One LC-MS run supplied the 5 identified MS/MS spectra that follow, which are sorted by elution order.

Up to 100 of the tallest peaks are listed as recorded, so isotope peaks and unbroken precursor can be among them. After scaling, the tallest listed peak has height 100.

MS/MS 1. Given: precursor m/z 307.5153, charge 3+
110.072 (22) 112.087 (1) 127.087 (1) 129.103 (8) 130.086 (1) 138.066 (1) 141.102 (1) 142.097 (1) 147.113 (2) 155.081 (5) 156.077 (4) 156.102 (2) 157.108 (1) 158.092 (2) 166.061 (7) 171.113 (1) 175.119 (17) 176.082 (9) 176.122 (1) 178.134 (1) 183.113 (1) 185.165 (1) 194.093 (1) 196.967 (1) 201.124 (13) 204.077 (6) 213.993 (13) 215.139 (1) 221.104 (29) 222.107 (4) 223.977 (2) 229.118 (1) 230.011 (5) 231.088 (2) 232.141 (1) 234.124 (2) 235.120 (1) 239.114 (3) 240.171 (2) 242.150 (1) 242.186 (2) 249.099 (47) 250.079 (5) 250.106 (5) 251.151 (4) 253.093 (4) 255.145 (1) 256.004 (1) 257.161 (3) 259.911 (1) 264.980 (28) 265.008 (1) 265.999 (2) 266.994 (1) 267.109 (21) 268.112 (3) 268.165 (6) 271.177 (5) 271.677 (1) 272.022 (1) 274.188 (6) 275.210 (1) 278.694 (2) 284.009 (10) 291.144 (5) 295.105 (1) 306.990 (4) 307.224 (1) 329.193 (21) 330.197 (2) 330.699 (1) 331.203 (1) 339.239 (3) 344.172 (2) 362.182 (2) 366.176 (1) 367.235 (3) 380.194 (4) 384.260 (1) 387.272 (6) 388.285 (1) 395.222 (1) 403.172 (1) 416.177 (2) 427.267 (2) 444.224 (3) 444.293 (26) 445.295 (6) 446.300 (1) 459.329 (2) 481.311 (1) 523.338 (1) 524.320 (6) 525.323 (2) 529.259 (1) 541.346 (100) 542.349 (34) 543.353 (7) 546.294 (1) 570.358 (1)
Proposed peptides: {"LEHPGIVR": "99%"}
Modifications: none | Share of listed intensity explained: 59%
What each peak is: y5 = 541.35 | internal-EH-H2O = 249.10 | y5 13C = 542.35 | y4 = 444.29 | immonium H = 110.07 | internal-EH = 267.11 | y1 = 175.12 | y5 13C2 = 543.35 | internal-PGI = 268.17 | y2 = 274.19 | y3 = 387.27 | y4 13C = 445.30 | y5-NH3 = 524.32 | y5++ = 271.18 | internal-PG = 155.08 | b3 = 380.19 | y2-NH3 = 257.16 | internal-PGIV = 367.24 | internal-EH-CO = 239.11 | internal-EH 13C = 268.11 | y1-NH3 = 158.09 | b3-H2O = 362.18 | y5-NH3 13C = 525.32 | y4-NH3 = 427.27 | internal-PG-CO = 127.09 | a2 = 215.14 | y7-H2O++ = 395.22 | y1-H2O = 157.11 | immonium R-NH3 = 112.09 | y1 13C = 176.12 | internal-HP = 235.12 | y5++ 13C = 271.68 | y4 13C2 = 446.30 | internal-GI = 171.11

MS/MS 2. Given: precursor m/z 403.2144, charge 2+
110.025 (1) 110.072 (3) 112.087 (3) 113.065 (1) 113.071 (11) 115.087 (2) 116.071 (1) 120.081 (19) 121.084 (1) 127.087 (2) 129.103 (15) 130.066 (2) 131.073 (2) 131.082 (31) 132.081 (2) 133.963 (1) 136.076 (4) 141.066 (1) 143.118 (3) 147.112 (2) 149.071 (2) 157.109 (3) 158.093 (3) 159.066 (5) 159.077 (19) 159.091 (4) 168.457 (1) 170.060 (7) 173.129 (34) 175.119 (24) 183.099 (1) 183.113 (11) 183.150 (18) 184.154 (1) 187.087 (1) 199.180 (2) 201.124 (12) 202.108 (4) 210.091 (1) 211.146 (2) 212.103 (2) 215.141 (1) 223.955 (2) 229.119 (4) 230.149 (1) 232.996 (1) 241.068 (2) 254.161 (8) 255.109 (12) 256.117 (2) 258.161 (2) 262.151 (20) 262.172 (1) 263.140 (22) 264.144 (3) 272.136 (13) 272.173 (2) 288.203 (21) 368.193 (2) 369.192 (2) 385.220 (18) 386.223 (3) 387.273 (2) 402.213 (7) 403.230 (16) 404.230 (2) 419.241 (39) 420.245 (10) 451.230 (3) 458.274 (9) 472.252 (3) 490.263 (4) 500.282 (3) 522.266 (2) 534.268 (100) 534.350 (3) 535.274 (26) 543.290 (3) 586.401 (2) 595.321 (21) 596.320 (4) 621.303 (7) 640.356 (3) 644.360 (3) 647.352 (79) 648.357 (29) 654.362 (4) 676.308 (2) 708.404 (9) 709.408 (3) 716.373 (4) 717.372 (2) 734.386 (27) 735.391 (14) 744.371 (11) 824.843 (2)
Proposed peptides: {"ASIN[+0.9840]MLR": "99%"}
Modifications: deamidation on N4 | Share of listed intensity explained: 57%
What each peak is: y4 = 534.27 | y5 = 647.35 | y3 = 419.24 | internal-SI-CO = 173.13 | a2 = 131.08 | y5 13C = 648.36 | y6 = 734.39 | y4 13C = 535.27 | y1 = 175.12 | y2 = 288.20 | b2 = 159.08 | y6 13C = 735.39 | internal-SI = 201.12 | internal-SI-H2O = 183.11 | y3 13C = 420.25 | internal-IN[+0.9840] = 229.12 | y6-H2O = 716.37 | immonium R-NH3 = 112.09 | y1-H2O = 157.11 | y1-NH3 = 158.09 | y6-H2O 13C = 717.37 | b2-H2O = 141.07

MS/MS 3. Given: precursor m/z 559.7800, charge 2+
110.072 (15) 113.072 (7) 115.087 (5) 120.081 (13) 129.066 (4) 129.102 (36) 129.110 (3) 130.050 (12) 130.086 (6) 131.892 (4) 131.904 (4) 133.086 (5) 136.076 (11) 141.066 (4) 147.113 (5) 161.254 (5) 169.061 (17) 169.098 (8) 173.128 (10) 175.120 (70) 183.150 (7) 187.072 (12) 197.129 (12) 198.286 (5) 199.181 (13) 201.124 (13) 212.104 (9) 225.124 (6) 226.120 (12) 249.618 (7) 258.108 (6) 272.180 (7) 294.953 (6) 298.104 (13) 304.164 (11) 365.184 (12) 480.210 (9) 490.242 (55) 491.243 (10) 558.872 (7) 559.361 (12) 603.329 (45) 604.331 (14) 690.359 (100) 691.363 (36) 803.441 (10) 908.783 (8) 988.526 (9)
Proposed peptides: {"EGELSLWER": "99%"}
Modifications: none | Share of listed intensity explained: 58%
What each peak is: y5 = 690.36 | y1 = 175.12 | y3 = 490.24 | y4 = 603.33 | y5 13C = 691.36 | b2-H2O = 169.06 | y4 13C = 604.33 | internal-LS = 201.12 | b3-H2O = 298.10 | b2 = 187.07 | y2 = 304.16 | y6 = 803.44 | y3 13C = 491.24 | internal-LS-CO = 173.13

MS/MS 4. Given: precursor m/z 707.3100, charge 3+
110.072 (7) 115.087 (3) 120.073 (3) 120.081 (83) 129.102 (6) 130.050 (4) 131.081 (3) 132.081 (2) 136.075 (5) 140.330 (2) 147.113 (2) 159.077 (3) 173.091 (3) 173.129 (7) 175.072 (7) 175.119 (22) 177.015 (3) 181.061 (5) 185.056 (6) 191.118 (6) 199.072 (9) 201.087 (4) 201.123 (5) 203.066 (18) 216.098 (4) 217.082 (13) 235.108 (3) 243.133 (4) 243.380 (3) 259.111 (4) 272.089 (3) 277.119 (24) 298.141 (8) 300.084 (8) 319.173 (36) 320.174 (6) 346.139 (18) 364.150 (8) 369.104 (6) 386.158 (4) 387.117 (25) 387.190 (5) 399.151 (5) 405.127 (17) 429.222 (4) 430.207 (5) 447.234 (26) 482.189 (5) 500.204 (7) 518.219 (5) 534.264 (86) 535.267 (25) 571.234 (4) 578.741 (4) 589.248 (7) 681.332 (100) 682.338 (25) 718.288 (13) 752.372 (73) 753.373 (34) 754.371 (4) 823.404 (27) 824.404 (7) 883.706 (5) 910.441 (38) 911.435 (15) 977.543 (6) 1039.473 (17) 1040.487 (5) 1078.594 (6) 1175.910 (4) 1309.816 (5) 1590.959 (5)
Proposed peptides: {"DSDSLAESEFESAAFSQGSR": "99%"}
Modifications: none | Share of listed intensity explained: 86%
What each peak is: y6 = 681.33 | y5 = 534.26 | immonium F = 120.08 | y7 = 752.37 | y9 = 910.44 | y3 = 319.17 | y7 13C = 753.37 | y8 = 823.40 | y4 = 447.23 | y6 13C = 682.34 | y5 13C = 535.27 | b4-H2O = 387.12 | internal-EF = 277.12 | y1 = 175.12 | internal-SEF-H2O = 346.14 | b2 = 203.07 | y10 = 1039.47 | b4 = 405.13 | internal-ES = 217.08 | b7 = 718.29 | internal-ES-H2O = 199.07 | b3-H2O = 300.08 | internal-SEF = 364.15 | b5-H2O = 500.20 | a2 = 175.07 | internal-SL-CO = 173.13 | y8 13C = 824.40 | b6 = 589.25 | b2-H2O = 185.06 | y3 13C = 320.17 | internal-SL = 201.12 | y4-NH3 = 430.21 | b5 = 518.22 | internal-DSLA = 387.19 | y4-H2O = 429.22 | b6-H2O = 571.23 | y7 13C2 = 754.37 | internal-AE = 201.09 | internal-EF-H2O = 259.11 | internal-SQ = 216.10 | internal-SA = 159.08 | internal-FS = 235.11 | internal-SA-CO = 131.08 | internal-AE-CO = 173.09

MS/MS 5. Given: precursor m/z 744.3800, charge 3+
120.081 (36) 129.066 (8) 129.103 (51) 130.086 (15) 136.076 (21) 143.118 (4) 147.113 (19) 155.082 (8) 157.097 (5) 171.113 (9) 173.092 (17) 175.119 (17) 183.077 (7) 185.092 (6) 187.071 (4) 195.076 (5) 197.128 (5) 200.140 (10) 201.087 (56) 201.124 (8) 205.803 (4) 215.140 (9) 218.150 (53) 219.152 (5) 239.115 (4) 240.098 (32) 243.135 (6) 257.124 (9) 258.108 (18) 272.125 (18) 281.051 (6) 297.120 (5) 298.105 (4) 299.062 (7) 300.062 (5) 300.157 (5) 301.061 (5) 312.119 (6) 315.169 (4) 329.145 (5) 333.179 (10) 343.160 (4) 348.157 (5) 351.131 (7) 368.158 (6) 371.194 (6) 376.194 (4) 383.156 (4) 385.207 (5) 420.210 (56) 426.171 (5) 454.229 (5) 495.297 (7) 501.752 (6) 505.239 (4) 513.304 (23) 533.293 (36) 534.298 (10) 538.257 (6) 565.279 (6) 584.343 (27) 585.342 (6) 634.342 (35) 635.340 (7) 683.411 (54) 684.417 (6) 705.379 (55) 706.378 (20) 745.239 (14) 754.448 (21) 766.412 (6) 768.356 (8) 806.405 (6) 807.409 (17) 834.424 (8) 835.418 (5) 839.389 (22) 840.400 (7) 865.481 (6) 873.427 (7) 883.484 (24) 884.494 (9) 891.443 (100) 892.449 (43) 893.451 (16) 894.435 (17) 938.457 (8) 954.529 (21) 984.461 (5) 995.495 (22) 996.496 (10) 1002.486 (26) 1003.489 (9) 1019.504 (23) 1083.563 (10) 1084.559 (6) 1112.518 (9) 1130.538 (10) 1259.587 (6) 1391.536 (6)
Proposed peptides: {"AKLEAAVAEAEQQGEATLSDAK picked at isotope +1": "90%"}
Modifications: none | Share of listed intensity explained: 75%
What each peak is: y9 = 891.44 | y4 = 420.21 | internal-EA = 201.09 | y7 = 705.38 | b7 = 683.41 | y2 = 218.15 | y1-H2O = 129.10 | y9 13C = 892.45 | y5 = 533.29 | y6 = 634.34 | internal-EQ-H2O = 240.10 | b6 = 584.34 | y10-NH3 = 1002.49 | b9 = 883.48 | y10 = 1019.50 | b5 = 513.30 | b8 = 754.45 | b10 = 954.53 | y7 13C = 706.38 | y1 = 147.11 | internal-EQ = 258.11 | internal-EAA = 272.13 | internal-AT = 173.09 | y9 13C2 = 893.45 | y1-NH3 = 130.09 | b11 = 1083.56 | b2 = 200.14 | y11-NH3 = 1130.54 | y3 = 333.18 | y5 13C = 534.30 | internal-QQ = 257.12 | b9 13C = 884.49 | internal-TL = 215.14 | y10-NH3 13C = 1003.49 | internal-AV = 171.11 | y8 = 834.42 | y2-NH3 = 201.12 | internal-AT-H2O = 155.08 | y6 13C = 635.34 | b5-H2O = 495.30 | internal-EA-H2O = 183.08 | y9-H2O = 873.43 | b11 13C = 1084.56 | b7 13C = 684.42 | y12-NH3 = 1259.59 | b9-H2O = 865.48 | b6 13C = 585.34 | internal-EAAV = 371.19 | internal-LE = 243.14 | y11-H2O++ = 565.28 | internal-AEQ = 329.15 | internal-LEAA = 385.21 | internal-VAE = 300.16 | internal-TL-H2O = 197.13 | y2 13C = 219.15 | y3-H2O = 315.17 | internal-GE = 187.07 | internal-AV-CO = 143.12

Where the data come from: The sample originates from Homo sapiens. Digestion enzyme: trypsin. These are HCD spectra.